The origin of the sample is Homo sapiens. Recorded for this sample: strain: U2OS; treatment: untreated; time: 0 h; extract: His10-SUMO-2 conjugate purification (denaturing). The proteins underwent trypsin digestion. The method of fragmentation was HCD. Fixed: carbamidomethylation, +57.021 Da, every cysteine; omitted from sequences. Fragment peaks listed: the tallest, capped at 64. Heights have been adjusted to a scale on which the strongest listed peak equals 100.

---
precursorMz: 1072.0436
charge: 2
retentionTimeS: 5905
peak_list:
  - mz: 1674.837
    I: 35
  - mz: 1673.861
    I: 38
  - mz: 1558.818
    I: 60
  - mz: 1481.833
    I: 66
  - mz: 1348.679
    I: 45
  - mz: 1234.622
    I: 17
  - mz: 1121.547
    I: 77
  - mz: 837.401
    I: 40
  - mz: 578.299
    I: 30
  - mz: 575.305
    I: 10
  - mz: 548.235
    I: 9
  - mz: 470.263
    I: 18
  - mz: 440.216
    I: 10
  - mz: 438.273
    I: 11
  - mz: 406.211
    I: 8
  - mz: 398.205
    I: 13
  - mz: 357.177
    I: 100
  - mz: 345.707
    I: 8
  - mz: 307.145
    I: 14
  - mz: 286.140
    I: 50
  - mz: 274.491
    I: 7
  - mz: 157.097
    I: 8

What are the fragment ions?
307.145 y2, 406.211 y3, 578.299 y5, 837.401 y7, 1121.547 y10, 1234.622 y11, 1348.679 y12, 1558.818 y14, 1673.861 y15, 157.097 b1, 286.140 b2, 357.177 b3, 470.263 b4, 438.273 int(PLNL), 440.216 int(DPLN)

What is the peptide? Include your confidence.
#1 [Carbamyl]-LEAIDPLNLGNICVATVCK (prob. 0.90)